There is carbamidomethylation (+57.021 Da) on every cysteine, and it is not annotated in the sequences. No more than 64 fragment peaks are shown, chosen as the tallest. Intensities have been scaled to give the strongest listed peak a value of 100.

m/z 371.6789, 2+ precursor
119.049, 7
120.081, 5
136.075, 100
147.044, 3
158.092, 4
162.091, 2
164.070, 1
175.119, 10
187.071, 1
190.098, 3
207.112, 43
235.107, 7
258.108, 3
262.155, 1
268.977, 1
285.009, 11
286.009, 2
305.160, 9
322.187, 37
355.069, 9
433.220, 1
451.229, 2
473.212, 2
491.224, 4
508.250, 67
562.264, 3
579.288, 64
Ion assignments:
y1 +R	175.119
y2 +F	322.187
y3 +E	451.229
y4 +G	508.250
y5 +A	579.288
b2 +YA	235.107
y1-17	158.092
y2-17	305.160
y3-18	433.220
y4-17	491.224
y5-17	562.264
a2	207.112
GE internal	187.071
AGE internal	258.108
imm F	120.081
imm Y	136.075
Proposed sequence: YAGEFR
Estimated confidence: 0.99
Modified residues: none | Chemical formula: C34H47N9O10 | Calculated mass: 741.3446 Da | Error: -1.8 ppm | Explained intensity: 89% | From protein: CMP-N-acetylneuraminate-beta-galactosamide-alpha-2,3-sialyltransferase 2 (ST3GAL2, Q16842) | Protein positions: 316-321

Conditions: The sample was prepared from Homo sapiens. Protease: trypsin. Tandem mass spectra were obtained by HCD.